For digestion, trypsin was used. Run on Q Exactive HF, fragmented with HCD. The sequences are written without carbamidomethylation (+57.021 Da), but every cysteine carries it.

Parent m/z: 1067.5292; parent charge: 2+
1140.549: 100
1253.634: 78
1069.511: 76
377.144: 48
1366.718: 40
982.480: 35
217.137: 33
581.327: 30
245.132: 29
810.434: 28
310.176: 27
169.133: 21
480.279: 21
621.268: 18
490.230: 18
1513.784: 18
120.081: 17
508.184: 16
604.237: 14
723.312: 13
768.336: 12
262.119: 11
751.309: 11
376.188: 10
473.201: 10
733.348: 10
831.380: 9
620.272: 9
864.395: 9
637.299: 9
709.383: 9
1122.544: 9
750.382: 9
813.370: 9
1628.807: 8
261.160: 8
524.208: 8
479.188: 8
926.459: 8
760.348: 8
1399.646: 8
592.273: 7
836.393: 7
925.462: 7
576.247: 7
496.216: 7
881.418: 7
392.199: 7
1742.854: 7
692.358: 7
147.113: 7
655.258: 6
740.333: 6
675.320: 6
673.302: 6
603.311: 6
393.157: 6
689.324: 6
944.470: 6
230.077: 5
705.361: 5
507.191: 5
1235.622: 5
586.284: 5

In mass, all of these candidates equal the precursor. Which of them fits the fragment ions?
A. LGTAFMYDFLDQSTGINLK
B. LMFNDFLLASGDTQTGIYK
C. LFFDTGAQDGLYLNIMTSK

B = LMFNDFLLASGDTQTGIYK. Matching b and y ions: 2 for A, 20 for B and 2 for C.

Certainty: very high, 99%
Annotation:
Imm-F	120.081
y_1	147.113
a_2	217.137
internal ND	230.077
b_2	245.132
internal FL	261.160
internal FN	262.119
y_2	310.176
internal DFL	376.188
internal FND	377.144
b_3	392.199
internal MFN	393.157
y_4	480.279
internal NDFL	490.230
internal MFND	508.184
internal FNDF	524.208
y_5	581.327
b_5-NH3	604.237
b_5	621.268
y_6-NH3	692.358
y_6	709.383
b_6-NH3	751.309
b_6	768.336
y_7	810.434
b_7-NH3	864.395
b_7	881.418
y_8	925.462
y_8 isotope	926.459
y_9	982.480
y_10	1069.511
y_11-H2O	1122.544
y_11	1140.549
y_12-H2O	1235.622
y_12	1253.634
y_13	1366.718
y_14	1513.784
y_15	1628.807
y_16	1742.854